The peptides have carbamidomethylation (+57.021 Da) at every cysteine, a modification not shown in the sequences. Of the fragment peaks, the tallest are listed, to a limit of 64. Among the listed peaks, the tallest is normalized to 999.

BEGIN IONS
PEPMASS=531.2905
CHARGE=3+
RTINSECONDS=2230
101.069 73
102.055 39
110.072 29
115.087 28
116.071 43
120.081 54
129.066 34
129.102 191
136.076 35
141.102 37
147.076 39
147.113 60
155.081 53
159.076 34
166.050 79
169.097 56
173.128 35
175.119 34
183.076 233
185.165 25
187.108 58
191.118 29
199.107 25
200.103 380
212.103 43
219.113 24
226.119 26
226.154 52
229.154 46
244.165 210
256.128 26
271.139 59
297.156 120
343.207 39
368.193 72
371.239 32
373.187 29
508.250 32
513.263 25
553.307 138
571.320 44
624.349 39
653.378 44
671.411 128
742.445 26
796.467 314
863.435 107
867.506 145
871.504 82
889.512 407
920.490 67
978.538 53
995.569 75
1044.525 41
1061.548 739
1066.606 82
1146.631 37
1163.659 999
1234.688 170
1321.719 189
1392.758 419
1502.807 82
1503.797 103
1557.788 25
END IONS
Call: AQASAPAQAPKGAQAPK, near certain, 99%
Chemical formula: C68H114N22O22
Calculated monoisotopic mass: 1590.8478 Da
Mass error: +1.2 ppm
Intensity explained: 64%
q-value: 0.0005
Species: Mus musculus
Precursor neutral mass: 1590.850 Da
Residues whose order the peaks leave open: A1-Q2, P10-K11, G12-A15
Ion assignments: 147.113: y1, 244.165: y2, 571.320: y6, 796.467: y8, 867.506: y9, 995.569: y10, 1066.606: y11, 1163.659: y12, 1234.688: y13, 1321.719: y14, 1392.758: y15, 200.103: b2, 271.139: b3, 129.102: y1-18, 226.154: y2-18, 978.538: y10-17, 1146.631: y12-17, 1502.807: y16-18, 1503.797: y16-17, 183.076: b2-17, 508.250: b6-18, 129.066: int(GA), 141.102: int(AP-28), 159.076: int(AS), 169.097: int(AP), 256.128: int(SAP), 297.156: int(PAQ), 368.193: int(APAQ), 553.307: int(PKGAQA), 101.069: Imm-Q

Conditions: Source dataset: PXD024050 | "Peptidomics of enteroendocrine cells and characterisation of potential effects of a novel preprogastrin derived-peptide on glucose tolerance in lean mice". Sample species: Mus musculus. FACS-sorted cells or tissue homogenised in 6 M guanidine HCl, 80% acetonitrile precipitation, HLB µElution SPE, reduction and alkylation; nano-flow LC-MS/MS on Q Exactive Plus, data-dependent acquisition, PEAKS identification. These peptides were analyzed without prior protease digestion.